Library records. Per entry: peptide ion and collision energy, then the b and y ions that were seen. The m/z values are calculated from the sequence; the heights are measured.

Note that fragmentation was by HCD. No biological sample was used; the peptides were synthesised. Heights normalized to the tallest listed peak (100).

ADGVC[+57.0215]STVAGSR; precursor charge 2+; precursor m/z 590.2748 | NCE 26
peak 175.119 I=1 = y1
peak 187.071 I=5 = b2
peak 244.093 I=19 = b3
peak 262.151 I=2 = y2
peak 319.172 I=11 = y3
peak 343.161 I=15 = b4
peak 390.210 I=18 = y4
peak 419.198 I=14 = y8^2+
peak 468.732 I=3 = y9^2+
peak 489.278 I=11 = y5
peak 497.243 I=3 = y10^2+
peak 503.192 I=4 = b5
peak 554.756 I=2 = y11^2+
peak 590.326 I=18 = y6
peak 677.358 I=40 = y7
peak 691.272 I=1 = b7
peak 790.340 I=1 = b8
peak 837.388 I=100 = y8
peak 861.377 I=1 = b9
peak 936.457 I=2 = y9
peak 993.478 I=6 = y10
peak 1108.505 I=1 = y11

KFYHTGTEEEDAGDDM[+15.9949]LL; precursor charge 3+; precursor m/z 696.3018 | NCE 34
peak 132.102 I=91 = y1
peak 245.186 I=53 = y2
peak 276.171 I=7 = b2
peak 418.208 I=9 = b7^2+
peak 439.234 I=6 = b3
peak 482.730 I=19 = b8^2+
peak 547.251 I=35 = b9^2+
peak 576.293 I=39 = b4
peak 611.772 I=32 = b10^2+
peak 669.286 I=100 = b11^2+
peak 677.341 I=13 = b5
peak 704.804 I=51 = b12^2+
peak 733.315 I=27 = b13^2+
peak 790.829 I=44 = b14^2+
peak 835.410 I=9 = b7
peak 848.342 I=97 = b15^2+
peak 921.860 I=13 = b16^2+
peak 964.452 I=14 = b8
peak 1093.495 I=14 = b9
peak 1222.537 I=9 = b10
peak 1337.564 I=9 = b11

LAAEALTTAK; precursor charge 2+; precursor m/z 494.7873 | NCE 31
peak 147.113 I=31 = y1
peak 185.128 I=79 = b2
peak 218.150 I=3 = y2
peak 256.166 I=12 = b3
peak 319.198 I=8 = y3
peak 385.208 I=4 = b4
peak 402.727 I=5 = y8^2+
peak 420.245 I=16 = y4
peak 533.329 I=13 = y5
peak 604.366 I=36 = y6
peak 733.409 I=32 = y7
peak 804.446 I=100 = y8
peak 875.483 I=41 = y9

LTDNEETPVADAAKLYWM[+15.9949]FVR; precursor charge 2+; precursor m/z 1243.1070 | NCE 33
peak 175.119 I=40 = y1
peak 444.209 I=20 = b4
peak 573.251 I=50 = b5
peak 702.294 I=39 = b6
peak 754.370 I=31 = y5
peak 803.342 I=30 = b7
peak 841.940 I=58 = y14^2+
peak 892.464 I=35 = y15^2+
peak 917.434 I=46 = y6
peak 1030.518 I=46 = y7
peak 1158.613 I=44 = y8
peak 1229.650 I=21 = y9
peak 1300.687 I=43 = y10
peak 1415.714 I=25 = y11
peak 1486.751 I=38 = y12
peak 1682.872 I=100 = y14

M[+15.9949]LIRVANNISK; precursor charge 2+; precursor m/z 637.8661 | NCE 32
peak 147.113 I=37 = y1
peak 234.145 I=100 = y2
peak 261.127 I=11 = b2
peak 347.229 I=11 = y3
peak 350.712 I=2 = b6^2+
peak 374.211 I=6 = b3
peak 407.734 I=14 = b7^2+
peak 461.272 I=3 = y4
peak 464.755 I=43 = b8^2+
peak 507.806 I=3 = y9^2+
peak 521.297 I=7 = b9^2+
peak 530.312 I=3 = b4
peak 564.813 I=6 = b10^2+
peak 575.315 I=6 = y5
peak 646.352 I=7 = y6
peak 700.417 I=12 = b6
peak 745.420 I=5 = y7
peak 814.460 I=32 = b7
peak 901.521 I=6 = y8
peak 928.503 I=86 = b8
peak 1014.605 I=16 = y9
peak 1041.587 I=27 = b9
peak 1128.619 I=17 = b10

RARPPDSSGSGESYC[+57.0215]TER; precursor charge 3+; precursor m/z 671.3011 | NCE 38
peak 175.119 I=41 = y1
peak 192.627 I=7 = b3^2+
peak 228.146 I=6 = b2
peak 289.680 I=3 = b5^2+
peak 304.162 I=4 = y2
peak 347.193 I=100 = b6^2+
peak 384.247 I=6 = b3
peak 390.709 I=4 = b7^2+
peak 405.209 I=7 = y3
peak 434.225 I=3 = b8^2+
peak 534.763 I=8 = b11^2+
peak 565.240 I=17 = y4
peak 599.284 I=25 = b12^2+
peak 642.800 I=18 = b13^2+
peak 693.379 I=9 = b6
peak 724.332 I=11 = b14^2+
peak 728.303 I=15 = y5
peak 804.347 I=4 = b15^2+
peak 814.828 I=6 = y15^2+
peak 815.335 I=39 = y6
peak 892.879 I=5 = y16^2+
peak 919.392 I=6 = b17^2+
peak 928.397 I=16 = y17^2+
peak 944.378 I=7 = y7
peak 1001.399 I=16 = y8
peak 1088.431 I=5 = y9
peak 1145.453 I=12 = y10
peak 1232.485 I=5 = y11
peak 1319.517 I=34 = y12
peak 1434.544 I=4 = y13

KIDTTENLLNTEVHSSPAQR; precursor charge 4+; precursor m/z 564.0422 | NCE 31
peak 175.119 I=15 = y1
peak 357.213 I=3 = b3
peak 391.699 I=19 = y7^2+
peak 401.701 I=12 = b7^2+
peak 441.233 I=11 = y8^2+
peak 458.243 I=9 = b8^2+
peak 471.267 I=13 = y4
peak 505.754 I=8 = y9^2+
peak 556.278 I=23 = y10^2+
peak 558.299 I=30 = y5
peak 559.309 I=11 = b5
peak 613.300 I=100 = y11^2+
peak 645.331 I=31 = y6
peak 669.842 I=52 = y12^2+
peak 688.351 I=14 = b6
peak 726.384 I=17 = y13^2+
peak 736.386 I=7 = b13^2+
peak 782.390 I=30 = y7
peak 783.405 I=17 = y14^2+
peak 802.394 I=37 = b7
peak 881.459 I=10 = y8
peak 898.450 I=10 = y16^2+
peak 915.478 I=26 = b8

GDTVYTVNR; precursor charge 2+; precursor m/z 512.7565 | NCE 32
peak 173.056 I=3 = b2
peak 175.119 I=4 = y1
peak 274.103 I=20 = b3
peak 289.162 I=3 = y2
peak 326.674 I=2 = y5^2+
peak 373.172 I=2 = b4
peak 388.230 I=7 = y3
peak 489.278 I=29 = y4
peak 652.341 I=100 = y5
peak 751.410 I=15 = y6
peak 852.457 I=4 = y7

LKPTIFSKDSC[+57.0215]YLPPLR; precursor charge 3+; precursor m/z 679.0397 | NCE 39
peak 175.119 I=56 = y1
peak 241.658 I=4 = y4^2+
peak 242.186 I=9 = b2
peak 288.203 I=11 = y2
peak 385.256 I=15 = y3
peak 482.309 I=100 = y4
peak 595.393 I=17 = y5
peak 624.824 I=5 = y10^2+
peak 668.340 I=4 = y11^2+
peak 758.456 I=13 = y6
peak 848.940 I=5 = y14^2+
peak 918.487 I=9 = y7
peak 1005.519 I=27 = y8
peak 1120.546 I=34 = y9
peak 1248.641 I=9 = y10
peak 1335.673 I=21 = y11

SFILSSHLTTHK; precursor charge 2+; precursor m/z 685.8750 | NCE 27
peak 147.113 I=16 = y1
peak 235.108 I=84 = b2
peak 284.172 I=17 = y2
peak 348.192 I=88 = b3
peak 385.219 I=15 = y3
peak 455.741 I=11 = y8^2+
peak 461.276 I=14 = b4
peak 486.267 I=25 = y4
peak 512.283 I=37 = y9^2+
peak 548.308 I=6 = b5
peak 568.825 I=73 = y10^2+
peak 599.351 I=18 = y5
peak 612.822 I=9 = b11^2+
peak 642.359 I=11 = y11^2+
peak 736.410 I=26 = y6
peak 772.399 I=11 = b7
peak 823.442 I=32 = y7
peak 885.483 I=14 = b8
peak 910.474 I=100 = y8
peak 986.531 I=9 = b9
peak 1023.558 I=76 = y9
peak 1087.578 I=7 = b10
peak 1136.642 I=26 = y10
peak 1224.637 I=10 = b11